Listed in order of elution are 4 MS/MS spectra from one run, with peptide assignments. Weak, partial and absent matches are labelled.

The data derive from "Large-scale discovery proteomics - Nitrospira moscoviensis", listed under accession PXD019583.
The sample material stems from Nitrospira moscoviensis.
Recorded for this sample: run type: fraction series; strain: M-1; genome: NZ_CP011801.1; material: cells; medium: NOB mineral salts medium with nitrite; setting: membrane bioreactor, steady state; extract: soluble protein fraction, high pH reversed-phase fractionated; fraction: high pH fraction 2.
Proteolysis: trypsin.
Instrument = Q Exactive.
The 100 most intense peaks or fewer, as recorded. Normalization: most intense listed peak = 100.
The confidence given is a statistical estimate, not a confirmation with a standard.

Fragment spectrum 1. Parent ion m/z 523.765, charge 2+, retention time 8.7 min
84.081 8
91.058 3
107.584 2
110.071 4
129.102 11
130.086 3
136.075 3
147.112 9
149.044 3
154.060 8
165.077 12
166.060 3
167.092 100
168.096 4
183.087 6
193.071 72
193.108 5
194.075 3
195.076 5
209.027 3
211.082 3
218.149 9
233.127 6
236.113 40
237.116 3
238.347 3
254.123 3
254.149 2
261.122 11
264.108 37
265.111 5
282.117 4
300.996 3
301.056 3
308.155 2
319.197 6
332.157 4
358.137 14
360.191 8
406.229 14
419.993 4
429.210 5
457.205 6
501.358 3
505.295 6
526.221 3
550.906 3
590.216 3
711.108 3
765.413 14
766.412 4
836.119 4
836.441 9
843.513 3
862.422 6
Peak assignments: none made
Top candidate: no peptide assigned
Observed mass: 1045.515 Da

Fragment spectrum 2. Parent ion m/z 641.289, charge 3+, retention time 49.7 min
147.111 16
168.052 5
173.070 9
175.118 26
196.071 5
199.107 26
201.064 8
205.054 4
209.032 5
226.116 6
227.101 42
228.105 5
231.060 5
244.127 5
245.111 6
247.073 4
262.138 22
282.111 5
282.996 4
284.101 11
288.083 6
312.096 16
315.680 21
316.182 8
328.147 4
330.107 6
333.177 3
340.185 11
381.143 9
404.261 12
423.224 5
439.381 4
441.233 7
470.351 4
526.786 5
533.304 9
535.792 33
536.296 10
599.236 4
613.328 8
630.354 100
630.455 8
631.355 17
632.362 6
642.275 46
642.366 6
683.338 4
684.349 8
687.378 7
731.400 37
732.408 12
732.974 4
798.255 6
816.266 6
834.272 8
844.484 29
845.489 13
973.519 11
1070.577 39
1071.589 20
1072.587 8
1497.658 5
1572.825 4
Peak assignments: none made
Top candidate: no confident match
Observed mass: 1920.845 Da

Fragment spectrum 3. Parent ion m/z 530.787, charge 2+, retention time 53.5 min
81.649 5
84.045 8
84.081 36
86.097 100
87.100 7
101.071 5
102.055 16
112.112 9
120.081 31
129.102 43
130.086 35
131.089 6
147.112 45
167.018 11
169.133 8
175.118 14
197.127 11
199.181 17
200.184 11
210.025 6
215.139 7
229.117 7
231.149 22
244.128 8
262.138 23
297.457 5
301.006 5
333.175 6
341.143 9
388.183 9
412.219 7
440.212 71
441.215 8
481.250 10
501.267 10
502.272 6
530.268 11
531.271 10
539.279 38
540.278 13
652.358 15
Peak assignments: none made
Top candidate: unknown
Observed mass: 1059.559 Da

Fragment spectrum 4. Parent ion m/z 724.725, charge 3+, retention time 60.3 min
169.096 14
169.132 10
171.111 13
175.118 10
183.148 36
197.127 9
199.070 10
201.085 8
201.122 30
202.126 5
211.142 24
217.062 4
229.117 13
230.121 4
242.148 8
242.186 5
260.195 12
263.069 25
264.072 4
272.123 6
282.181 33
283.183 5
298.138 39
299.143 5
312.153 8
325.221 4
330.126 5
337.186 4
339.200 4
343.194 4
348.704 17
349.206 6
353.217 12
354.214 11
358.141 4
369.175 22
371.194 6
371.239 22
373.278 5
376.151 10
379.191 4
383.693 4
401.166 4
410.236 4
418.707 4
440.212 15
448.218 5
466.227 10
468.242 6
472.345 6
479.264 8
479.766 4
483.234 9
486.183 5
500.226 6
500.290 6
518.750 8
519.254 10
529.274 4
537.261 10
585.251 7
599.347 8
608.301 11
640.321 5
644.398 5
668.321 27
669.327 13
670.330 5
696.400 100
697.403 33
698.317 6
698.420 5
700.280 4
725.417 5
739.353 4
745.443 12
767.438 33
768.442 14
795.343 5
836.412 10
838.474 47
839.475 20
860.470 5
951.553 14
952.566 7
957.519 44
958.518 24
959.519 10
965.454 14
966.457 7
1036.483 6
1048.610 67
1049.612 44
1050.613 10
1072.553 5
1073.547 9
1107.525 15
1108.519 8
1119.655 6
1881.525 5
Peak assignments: none made
Top candidate: no confident match
Observed mass: 2171.153 Da
Some peaks fit a peptide that may have been co-isolated: DLM[+15.9949]DPDTGDVILK [z=2] - 229.117 b2 | 260.195 y2 | 373.278 y3 | 376.151 b3 | 644.398 y6 | 745.443 y7 | 860.470 y8 | 957.519 y9 | 1072.553 y10